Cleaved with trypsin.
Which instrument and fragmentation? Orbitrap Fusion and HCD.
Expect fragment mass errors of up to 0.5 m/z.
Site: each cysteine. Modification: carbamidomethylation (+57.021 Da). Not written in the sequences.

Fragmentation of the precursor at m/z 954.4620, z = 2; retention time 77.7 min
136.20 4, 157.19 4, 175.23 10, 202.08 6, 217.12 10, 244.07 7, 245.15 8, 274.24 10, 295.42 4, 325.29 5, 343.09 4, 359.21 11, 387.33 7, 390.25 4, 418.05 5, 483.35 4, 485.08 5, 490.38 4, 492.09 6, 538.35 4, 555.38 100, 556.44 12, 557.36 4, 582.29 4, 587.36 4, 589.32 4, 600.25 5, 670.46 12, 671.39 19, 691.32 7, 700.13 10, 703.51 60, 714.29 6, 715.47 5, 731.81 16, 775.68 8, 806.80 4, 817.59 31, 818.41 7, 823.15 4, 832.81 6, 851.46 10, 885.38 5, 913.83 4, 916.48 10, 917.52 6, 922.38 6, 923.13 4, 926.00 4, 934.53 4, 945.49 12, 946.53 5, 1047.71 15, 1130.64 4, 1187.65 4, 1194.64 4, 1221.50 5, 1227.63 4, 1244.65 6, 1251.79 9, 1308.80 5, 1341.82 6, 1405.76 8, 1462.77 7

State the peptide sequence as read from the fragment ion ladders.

The precursor ion at m/z 954.4620 carries charge 2+, so its neutral mass is 1906.909 Da.

y ions read from the C-terminal end; the starting point is water plus a proton (19.018):
y1 175.23: +156.21 = R
y2 274.24: +99.01 = V
y3 387.33: +113.09 = L/I
y5 555.38: +168.05 = a gap consistent with A + P
y6 670.46: +115.08 = D
y7 817.59: +147.13 = F
y8 916.48: +98.89 = V
y9 1047.71: +131.23 = M
y10 1194.64: +146.93 = a mass that would fit F, or M(+15.99)
y11 1251.79: +57.15 = G
y12 1308.80: +57.01 = G
y13 1405.76: +96.96 = P
y14 1462.77: +57.01 = G
How far from the last y ion to MH+? 445.15 = a gap of unknown composition

Starting from a proton (1.007), the b series reads from the N-terminus:
b2 245.15: +244.14 = a gap consistent with D + E, or F + P, or L/I + M, or M(+15.99) + P
b3 359.21: +114.06 = N
b(n) 600.25: +241.04 = a gap consistent with K/Q + L/I
b(n) 714.29: +114.04 = a mass that would fit N, or G + G

The complement of y 1462.77 lies 86.94 from b 359.21: S

Reading, N- to C-terminus: [244.14 Da]NSGPGG[146.93 Da]MVFD[168.05 Da]LVR (unresolved stretches are given as masses). Any L could be I.

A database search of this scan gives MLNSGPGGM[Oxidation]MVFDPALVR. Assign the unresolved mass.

- ML: calculated 244.125, observed 244.14
- M[Oxidation]: calculated 147.035, observed 146.93
- PA: calculated 168.090, observed 168.05
Its calculated mass is 1906.910 Da, and the precursor gives 1906.909.

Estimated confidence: 0.90
Close rivals: MLNSGPGGMM[Oxidation]VFDPALVR, probability 0.10
Fragment annotation for the first candidate: y1-H2O+ at 157.19, y1+ at 175.23, a2+ at 217.12, b2+ at 245.15, y2+ at 274.24, b3+ at 359.21, y3+ at 387.33, y5-NH3+ at 538.35, y5+ at 555.38, y5+ isotope at 556.44, b6-H2O+ at 582.29, b6+ at 600.25, y6+ at 670.46, y13++ at 703.51, b8+ at 714.29, y14++ at 731.81, y15++ at 775.68, y7+ at 817.59, y7+ isotope at 818.41, y8+ at 916.48, y8+ isotope at 917.52, precursor-H2O++ at 945.49, y9+ at 1047.71, y10+ at 1194.64, b12-NH3+ at 1221.50, y11+ at 1251.79, y12+ at 1308.80, y13+ at 1405.76, y14+ at 1462.77